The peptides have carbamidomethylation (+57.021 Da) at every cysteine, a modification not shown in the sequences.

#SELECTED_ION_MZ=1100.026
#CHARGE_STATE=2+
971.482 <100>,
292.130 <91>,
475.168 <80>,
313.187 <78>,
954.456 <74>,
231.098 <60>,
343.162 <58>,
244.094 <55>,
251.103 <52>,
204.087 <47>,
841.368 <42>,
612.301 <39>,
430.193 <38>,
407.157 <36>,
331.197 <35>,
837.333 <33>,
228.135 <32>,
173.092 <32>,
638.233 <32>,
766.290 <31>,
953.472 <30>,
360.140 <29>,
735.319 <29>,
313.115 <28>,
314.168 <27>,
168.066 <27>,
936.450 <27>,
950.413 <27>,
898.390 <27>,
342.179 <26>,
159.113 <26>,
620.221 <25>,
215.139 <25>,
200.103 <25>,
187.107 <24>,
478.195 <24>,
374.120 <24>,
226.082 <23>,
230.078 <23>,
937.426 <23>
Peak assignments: 331.197 [y3]; 187.107 [b2]; 430.193 [b4]; 971.482 [b9]; 313.187 [y3-H2O]; 314.168 [y3-NH3]; 950.413 [y8-H2O]; 612.301 [b6-H2O]; 841.368 [b8-NH3]; 953.472 [b9-H2O]; 954.456 [b9-NH3]; 159.113 [a2]; 342.179 [int(LNN)]; 343.162 [int(VNE)]; 360.140 [int(TEE)]; 374.120 [int(EED)]; 407.157 [int(DYQ)]; 475.168 [int(TEED)]; 478.195 [int(DYQA)]
Best hit: SVNESLNNLFITEEDYQAL [toss-up, 60%]
Observed mass: 2198.037 Da

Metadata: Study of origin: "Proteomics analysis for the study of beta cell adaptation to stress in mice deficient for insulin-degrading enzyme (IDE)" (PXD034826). Derived from Mus musculus. Sample conditions: strain: NOD; material: pancreatic islets. Digestion protease: trypsin. The instrument in this experiment was timsTOF. Peaks come from MaxQuant's processed lists, in which most multiply charged fragments are given as 1+.